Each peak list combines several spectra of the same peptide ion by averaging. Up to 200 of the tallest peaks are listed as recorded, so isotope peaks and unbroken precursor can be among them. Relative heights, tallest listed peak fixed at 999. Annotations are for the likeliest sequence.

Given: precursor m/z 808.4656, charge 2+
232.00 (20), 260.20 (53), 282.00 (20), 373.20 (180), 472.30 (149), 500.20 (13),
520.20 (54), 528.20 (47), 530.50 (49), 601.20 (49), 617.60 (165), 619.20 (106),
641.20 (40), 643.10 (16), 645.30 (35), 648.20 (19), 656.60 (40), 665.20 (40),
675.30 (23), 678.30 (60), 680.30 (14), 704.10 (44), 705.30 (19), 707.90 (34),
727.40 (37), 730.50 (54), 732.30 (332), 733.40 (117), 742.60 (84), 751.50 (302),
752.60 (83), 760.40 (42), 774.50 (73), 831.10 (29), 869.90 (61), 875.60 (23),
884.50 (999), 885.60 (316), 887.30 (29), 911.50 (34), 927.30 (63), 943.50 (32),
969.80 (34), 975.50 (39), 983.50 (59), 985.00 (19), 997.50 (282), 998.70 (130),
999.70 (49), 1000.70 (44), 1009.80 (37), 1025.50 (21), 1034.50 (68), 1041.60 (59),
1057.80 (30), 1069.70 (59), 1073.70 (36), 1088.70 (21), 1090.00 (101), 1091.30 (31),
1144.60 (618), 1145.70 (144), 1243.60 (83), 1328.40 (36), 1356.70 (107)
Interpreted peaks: {"730.50": "y(6)", "884.50": "y(8) +PG", "997.50": "y(9) +L", "1144.60": "y(10) +F", "1243.60": "y(11) +V", "1356.70": "y(12) +L", "260.20": "b(2) +C[Carbamidomethyl]V", "373.20": "b(3) +L", "472.30": "b(4) +V", "619.20": "b(5) +F", "732.30": "b(6) +L", "601.20": "b(5)-H2O", "232.00": "a(2)", "733.40": "b(6) isotope", "885.60": "y(8) isotope", "1145.70": "y(10) isotope"}
Suggested sequence: C[Carbamidomethyl]VLVFLPGISEILR (high)
Elemental formula: C75H126N18O19S | Share of listed intensity explained: 59% | Protein's organism: Schizosaccharomyces pombe

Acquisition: Taxonomy: Schizosaccharomyces pombe. Fragmentation mode: CID. Fragment masses are of low resolution, good to about 0.5 m/z.